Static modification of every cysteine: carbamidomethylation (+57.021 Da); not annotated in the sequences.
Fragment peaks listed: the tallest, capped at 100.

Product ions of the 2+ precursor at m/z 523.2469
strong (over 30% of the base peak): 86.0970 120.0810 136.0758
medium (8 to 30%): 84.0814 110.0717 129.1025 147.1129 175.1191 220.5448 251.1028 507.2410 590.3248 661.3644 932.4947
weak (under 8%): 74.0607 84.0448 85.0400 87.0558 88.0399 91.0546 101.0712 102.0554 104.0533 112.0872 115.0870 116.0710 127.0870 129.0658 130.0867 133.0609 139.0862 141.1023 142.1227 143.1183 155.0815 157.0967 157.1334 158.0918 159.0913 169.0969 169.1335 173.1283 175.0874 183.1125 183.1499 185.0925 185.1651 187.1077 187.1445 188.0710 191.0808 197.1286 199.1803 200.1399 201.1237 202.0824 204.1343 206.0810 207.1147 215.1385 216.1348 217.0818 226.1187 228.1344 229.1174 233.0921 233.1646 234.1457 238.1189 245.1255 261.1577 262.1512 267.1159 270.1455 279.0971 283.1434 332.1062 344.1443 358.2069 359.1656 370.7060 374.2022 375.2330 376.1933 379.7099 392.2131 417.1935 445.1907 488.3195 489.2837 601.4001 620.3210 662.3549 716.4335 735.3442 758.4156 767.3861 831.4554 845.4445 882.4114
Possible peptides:
#1 DYFLN[Deamidated]GTSK | 0.80
Observed mass: 1044.479 Da
Annotated peaks:
  86.0970 immonium L/I
  136.0758 immonium Y
  120.0810 immonium F
  251.1028 a2
  129.1025 y1-H2O
  84.0814 immonium K-NH3
  507.2410 y5
  147.1129 y1
  74.0607 immonium T
  620.3210 y6
  130.0867 y1-NH3
  201.1237 internal LN[Deamidated]-CO
  392.2131 y4
  234.1457 y2
  88.0399 a1
  279.0971 b2
  233.1646 internal FL-CO
  261.1577 internal FL
  767.3861 y7
  216.1348 y2-H2O
  229.1174 internal LN[Deamidated]
  374.2022 y4-H2O

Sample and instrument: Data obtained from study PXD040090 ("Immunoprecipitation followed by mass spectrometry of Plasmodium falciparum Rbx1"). The sample material stems from Plasmodium falciparum 3D7. The sample: genotype: episomal PfRbx1-myc expression; treatment: Myc-Trap immunoprecipitation; extract: anti-Myc immunoprecipitate eluate. Digestion: trypsin. Acquisition: HCD on Q Exactive HF.